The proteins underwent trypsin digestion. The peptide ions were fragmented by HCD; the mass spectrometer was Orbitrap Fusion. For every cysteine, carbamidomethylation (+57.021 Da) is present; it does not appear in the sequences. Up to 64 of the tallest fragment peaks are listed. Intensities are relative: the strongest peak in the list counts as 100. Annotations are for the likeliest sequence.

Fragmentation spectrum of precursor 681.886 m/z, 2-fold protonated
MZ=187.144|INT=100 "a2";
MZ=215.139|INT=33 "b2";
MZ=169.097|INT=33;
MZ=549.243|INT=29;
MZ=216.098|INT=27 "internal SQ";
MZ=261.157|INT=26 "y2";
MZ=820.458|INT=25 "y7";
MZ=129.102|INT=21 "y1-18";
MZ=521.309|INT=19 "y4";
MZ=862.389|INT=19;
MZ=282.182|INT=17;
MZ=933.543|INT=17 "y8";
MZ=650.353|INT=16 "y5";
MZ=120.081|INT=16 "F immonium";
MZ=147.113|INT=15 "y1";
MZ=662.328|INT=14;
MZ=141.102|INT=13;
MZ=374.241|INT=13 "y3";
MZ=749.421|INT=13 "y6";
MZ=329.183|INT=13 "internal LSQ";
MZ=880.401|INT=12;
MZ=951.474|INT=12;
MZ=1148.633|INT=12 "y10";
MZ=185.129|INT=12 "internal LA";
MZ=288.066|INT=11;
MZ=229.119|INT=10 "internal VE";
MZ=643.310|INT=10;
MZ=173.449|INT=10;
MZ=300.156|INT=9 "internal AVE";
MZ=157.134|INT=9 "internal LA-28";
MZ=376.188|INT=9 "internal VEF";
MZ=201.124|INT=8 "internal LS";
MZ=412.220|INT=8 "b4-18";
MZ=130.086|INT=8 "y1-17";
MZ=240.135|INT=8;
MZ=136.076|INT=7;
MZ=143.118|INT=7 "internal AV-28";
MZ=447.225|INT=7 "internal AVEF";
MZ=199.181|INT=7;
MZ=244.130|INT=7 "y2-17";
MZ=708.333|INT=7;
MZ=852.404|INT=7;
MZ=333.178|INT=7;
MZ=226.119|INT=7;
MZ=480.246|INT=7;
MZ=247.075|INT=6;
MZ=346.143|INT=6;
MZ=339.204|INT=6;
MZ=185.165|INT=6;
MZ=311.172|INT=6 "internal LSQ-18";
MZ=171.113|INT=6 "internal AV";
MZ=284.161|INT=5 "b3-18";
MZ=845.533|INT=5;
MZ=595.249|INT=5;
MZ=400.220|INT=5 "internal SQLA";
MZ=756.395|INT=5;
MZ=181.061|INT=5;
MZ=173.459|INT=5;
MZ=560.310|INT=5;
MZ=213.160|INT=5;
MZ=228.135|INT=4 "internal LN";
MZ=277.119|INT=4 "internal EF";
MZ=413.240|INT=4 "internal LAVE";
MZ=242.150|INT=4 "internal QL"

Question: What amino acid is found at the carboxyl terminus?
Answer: K, that is, lysine.

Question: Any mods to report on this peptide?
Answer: No, none.

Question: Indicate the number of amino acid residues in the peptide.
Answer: 12 amino acid residues.

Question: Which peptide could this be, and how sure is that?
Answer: TLSQLAVEFLNK
P(correct): 99%

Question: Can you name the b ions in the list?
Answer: b2.